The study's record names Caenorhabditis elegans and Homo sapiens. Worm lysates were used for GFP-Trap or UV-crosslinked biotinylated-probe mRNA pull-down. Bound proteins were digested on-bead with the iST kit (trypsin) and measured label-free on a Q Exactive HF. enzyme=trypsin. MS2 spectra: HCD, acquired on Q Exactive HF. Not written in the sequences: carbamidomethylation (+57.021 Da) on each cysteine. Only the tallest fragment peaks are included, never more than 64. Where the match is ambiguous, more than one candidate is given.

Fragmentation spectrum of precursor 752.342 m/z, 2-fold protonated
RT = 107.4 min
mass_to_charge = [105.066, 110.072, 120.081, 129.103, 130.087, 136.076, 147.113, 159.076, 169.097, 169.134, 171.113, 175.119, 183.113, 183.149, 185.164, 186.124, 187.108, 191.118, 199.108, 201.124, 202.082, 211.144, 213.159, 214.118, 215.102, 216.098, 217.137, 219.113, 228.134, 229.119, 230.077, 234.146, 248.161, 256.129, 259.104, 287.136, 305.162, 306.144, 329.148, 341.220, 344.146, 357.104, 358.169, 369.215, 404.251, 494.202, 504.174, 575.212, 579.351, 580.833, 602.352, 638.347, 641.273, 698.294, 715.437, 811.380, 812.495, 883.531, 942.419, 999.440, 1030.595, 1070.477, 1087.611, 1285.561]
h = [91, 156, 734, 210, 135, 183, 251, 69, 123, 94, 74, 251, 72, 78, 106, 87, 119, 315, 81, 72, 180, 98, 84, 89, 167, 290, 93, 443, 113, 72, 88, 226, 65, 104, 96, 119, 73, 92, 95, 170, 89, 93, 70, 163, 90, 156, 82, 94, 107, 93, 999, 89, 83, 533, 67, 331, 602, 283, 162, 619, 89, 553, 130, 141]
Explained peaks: nothing assigned
What it could be: unidentified
Neutral mass: 1502.669 Da